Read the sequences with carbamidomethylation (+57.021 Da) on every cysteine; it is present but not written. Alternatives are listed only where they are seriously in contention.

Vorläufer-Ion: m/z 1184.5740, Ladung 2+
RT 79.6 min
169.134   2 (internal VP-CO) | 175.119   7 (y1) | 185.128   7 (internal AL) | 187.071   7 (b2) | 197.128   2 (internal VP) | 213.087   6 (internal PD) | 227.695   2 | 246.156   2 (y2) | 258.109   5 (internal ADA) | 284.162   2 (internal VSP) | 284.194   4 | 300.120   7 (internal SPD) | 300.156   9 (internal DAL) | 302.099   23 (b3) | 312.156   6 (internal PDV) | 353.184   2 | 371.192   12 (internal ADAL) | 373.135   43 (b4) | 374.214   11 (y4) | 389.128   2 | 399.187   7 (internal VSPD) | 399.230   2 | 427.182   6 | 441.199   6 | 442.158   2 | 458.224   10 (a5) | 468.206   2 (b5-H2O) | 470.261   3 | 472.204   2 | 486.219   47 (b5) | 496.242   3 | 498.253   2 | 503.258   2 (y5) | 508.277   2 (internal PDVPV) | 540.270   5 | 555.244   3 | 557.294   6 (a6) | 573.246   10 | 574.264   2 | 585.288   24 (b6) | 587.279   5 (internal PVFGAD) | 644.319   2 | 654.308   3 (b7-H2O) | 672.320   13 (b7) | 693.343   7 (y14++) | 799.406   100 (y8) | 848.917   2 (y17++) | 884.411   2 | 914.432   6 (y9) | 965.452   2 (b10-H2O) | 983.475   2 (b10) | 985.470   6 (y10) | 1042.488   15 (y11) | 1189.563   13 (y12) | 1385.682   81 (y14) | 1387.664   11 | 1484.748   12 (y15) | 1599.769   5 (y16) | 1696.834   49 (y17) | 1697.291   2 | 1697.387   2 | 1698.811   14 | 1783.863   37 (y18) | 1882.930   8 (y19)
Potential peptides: {"DADALVSPDVPVFGADPQAEGAAR": 0.99}
PTMs: none | Calculated mass: 2367.1343 Da | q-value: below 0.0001 | Protein match: DNA helicase (MXAN_0520, Q1DEY4) | Protein positions: 607-630 | Organism: Myxococcus xanthus | Neutral mass: 2367.133 Da

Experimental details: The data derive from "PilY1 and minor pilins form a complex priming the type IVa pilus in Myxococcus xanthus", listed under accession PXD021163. Derived from Myxococcus xanthus DK 1622. Peptides were produced with trypsin as the protease. Data acquired on Q Exactive.